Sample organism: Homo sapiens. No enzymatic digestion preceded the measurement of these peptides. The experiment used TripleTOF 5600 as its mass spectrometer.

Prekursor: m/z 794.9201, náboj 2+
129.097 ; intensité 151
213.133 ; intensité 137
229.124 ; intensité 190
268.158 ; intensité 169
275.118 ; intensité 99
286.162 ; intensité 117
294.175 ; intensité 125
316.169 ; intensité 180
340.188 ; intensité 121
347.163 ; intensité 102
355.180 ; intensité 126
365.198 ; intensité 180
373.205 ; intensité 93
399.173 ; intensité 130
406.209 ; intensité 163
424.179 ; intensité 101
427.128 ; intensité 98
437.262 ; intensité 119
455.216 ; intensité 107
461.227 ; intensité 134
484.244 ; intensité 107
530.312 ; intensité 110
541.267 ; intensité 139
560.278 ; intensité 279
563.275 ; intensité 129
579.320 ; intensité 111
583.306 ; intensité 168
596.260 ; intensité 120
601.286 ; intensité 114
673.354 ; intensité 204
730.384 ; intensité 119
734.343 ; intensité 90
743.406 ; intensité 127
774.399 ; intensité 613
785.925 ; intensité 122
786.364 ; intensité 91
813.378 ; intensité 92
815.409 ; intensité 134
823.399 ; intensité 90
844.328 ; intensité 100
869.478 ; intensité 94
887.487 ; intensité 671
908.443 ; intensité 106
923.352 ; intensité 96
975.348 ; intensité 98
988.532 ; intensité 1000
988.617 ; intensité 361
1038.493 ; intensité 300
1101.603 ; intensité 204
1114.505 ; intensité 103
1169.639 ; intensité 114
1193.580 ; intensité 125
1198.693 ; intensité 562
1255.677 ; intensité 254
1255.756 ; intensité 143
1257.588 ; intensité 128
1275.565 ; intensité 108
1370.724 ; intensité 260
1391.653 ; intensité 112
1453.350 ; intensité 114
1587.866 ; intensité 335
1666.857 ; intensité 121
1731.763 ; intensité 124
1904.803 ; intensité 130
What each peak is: 347.163 (y3); 560.278 (y5); 673.354 (y6); 774.399 (y7); 887.487 (y8); 988.532 (y9); 1101.603 (y10); 1198.693 (y11); 1255.677 (y12); 1370.724 (y13); 601.286 (b6); 815.409 (b8); 869.478 (y8-H2O); 785.925 (parent-H2O++)
Putative peptide: AFDGPITITIVNRDG
Probability: 99%
Molecular formula: C70H113N19O23
Error: -0.0 ppm
Species: Homo sapiens
Order not shown by the fragments: A1-F2, V11-N12, R13-G15